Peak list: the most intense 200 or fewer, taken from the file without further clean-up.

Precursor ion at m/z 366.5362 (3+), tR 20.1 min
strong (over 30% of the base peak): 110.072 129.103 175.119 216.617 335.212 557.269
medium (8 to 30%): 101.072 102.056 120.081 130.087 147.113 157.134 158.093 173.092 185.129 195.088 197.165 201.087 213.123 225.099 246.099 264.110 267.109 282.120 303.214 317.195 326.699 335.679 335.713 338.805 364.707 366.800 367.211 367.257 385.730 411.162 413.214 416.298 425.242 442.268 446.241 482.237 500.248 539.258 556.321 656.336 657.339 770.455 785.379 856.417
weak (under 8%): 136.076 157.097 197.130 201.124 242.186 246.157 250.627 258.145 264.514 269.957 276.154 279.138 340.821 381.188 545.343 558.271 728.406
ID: KLAEVGSHEK 99%
Elemental formula: C47H80N14O16; Calculated mass: 1096.5877 Da; Matched intensity: 44%; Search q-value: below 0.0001; Source protein: Membrane-associated tyrosine- and threonine-specific cdc2-inhibitory kinase (PKMYT1, Q99640); Position in protein: 154-163; Protein's organism: Homo sapiens; Residues whose order the peaks leave open: K1-L2
Fragment ions: E immonium at 102.056, H immonium at 110.072, y1-18 at 129.103, y1-17 at 130.087, y1 at 147.113, b4-17^2+ at 213.123, b2 at 242.186, y4^2+ at 250.627, y2-18 at 258.145, internal-GSH-18 at 264.110, y2 at 276.154, y5^2+ at 279.138, internal-GSH at 282.120, internal-VGSH at 381.188, internal-GSHE at 411.162, y3 at 413.214, b4-17 at 425.242, b4 at 442.268, y4-18 at 482.237, y4 at 500.248, y5-18 at 539.258, y5 at 557.269, y5 isotope at 558.271, y6 at 656.336, y6 isotope at 657.339, y7 at 785.379, y8 at 856.417

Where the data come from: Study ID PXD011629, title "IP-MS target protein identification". The sample: material: SDS-PAGE gel band of immunoprecipitate; treatment: immunoprecipitation with monoclonal antibody; extract: antibody pull-down, in-gel digest. The peptides result from digestion with trypsin. Fragmentation technique: HCD.